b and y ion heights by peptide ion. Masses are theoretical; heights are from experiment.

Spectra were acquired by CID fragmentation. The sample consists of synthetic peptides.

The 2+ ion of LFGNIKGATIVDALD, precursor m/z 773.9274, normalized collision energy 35
247.129=40 [y2]
318.181=20 [b3]
432.224=40 [b4]
433.193=50 [y4]
532.261=80 [y5]
545.308=110 [b5]
557.835=40 [b11^2]
558.319=20 [y11^2]
615.348=290 [b12^2]
643.851=70 [y13^2]
645.345=40 [y6]
650.867=999 [b13^2]
673.403=70 [b6]
707.409=509 [b14^2]
717.385=40 [y14^2]
730.425=40 [b7]
746.393=120 [y7]
801.462=110 [b8]
874.452=30 [y9]
902.509=90 [b9]
1002.547=90 [y10]
1015.594=250 [b10]
1114.662=280 [b11]
1115.631=150 [y11]
1229.674=100 [y12]
1286.695=50 [y13]
1300.726=160 [b13]

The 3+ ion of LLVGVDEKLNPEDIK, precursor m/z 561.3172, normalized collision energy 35
227.175=80 [b2]
326.244=20 [b3]
543.295=10 [y9^2]
601.319=30 [y5]
650.343=10 [y11^2]
678.854=270 [y12^2]
728.388=999 [y13^2]
784.930=50 [y14^2]

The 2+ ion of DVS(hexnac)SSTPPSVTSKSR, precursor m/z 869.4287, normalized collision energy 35
262.151=10 [y2]
390.246=10 [y3]
431.243=20 [y8^2]
477.278=40 [y4]
479.769=140 [y9^2]
530.293=50 [y10^2]
573.809=40 [y11^2]
578.326=100 [y5]
617.325=60 [y12^2]
677.394=40 [y6]
762.381=150 [y13^2]
764.426=10 [y7]
811.915=150 [y14^2]
861.479=60 [y8]
958.532=999 [y9]
1059.579=160 [y10]
1061.463=10 [b9]
1146.611=60 [y11]
1233.643=40 [y12]
1563.738=10 [b14]

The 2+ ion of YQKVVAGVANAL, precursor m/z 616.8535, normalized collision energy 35
203.139=40 [y2]
292.129=180 [b2]
317.182=60 [y3]
388.219=310 [y4]
420.224=90 [b3]
423.248=20 [b8^2]
458.766=40 [b9^2]
471.293=70 [y10^2]
487.287=120 [y5]
515.788=260 [b10^2]
519.293=190 [b4]
535.322=30 [y11^2]
544.309=280 [y6]
551.306=849 [b11^2]
689.398=370 [b6]
714.414=160 [y8]
746.420=80 [b7]
813.483=110 [y9]
845.488=999 [b8]
916.525=220 [b9]
941.578=310 [y10]
1030.568=90 [b10]
1101.605=20 [b11]

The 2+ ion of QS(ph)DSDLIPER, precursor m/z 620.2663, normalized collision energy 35
296.064=20 [b2]
304.162=20 [y2]
314.195=10 [y5^2]
401.214=999 [y3]
472.738=20 [y8^2]
498.123=50 [b4]
514.298=120 [y4]
556.237=50 [y9^2]
613.150=30 [b5]
627.382=40 [y5]
726.234=20 [b6]
742.409=90 [y6]
829.441=30 [y7]
839.318=100 [b7]
936.371=10 [b8]
1065.414=20 [b9]

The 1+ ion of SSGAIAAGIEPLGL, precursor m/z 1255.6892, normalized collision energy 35
399.260=160 [y4]
416.214=10 [b5]
487.251=20 [b6]
528.303=110 [y5]
558.288=50 [b7]
615.310=90 [b8]
641.387=50 [y6]
698.408=170 [y7]
728.394=280 [b9]
769.445=320 [y8]
840.483=280 [y9]
857.436=999 [b10]
953.567=60 [y10]
954.489=80 [b11]
1067.573=420 [b12]
1081.625=60 [y12]
1124.595=460 [b13]

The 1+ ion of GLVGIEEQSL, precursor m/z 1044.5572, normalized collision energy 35
327.203=40 [b4]
347.193=20 [y3]
440.287=140 [b5]
476.235=30 [y4]
569.329=320 [b6]
605.278=170 [y5]
698.372=390 [b7]
718.362=30 [y6]
775.383=280 [y7]
826.430=819 [b8]
874.452=300 [y8]
913.463=999 [b9]

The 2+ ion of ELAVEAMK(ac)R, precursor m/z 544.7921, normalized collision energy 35
175.119=60 [y1]
243.134=60 [b2]
314.171=110 [b3]
345.224=140 [y2]
388.210=100 [y6^2]
413.239=170 [b4]
423.729=70 [y7^2]
476.265=280 [y3]
480.271=10 [y8^2]
613.319=60 [b6]
676.345=999 [y5]
744.360=40 [b7]
775.413=220 [y6]
846.450=230 [y7]
914.465=60 [b8]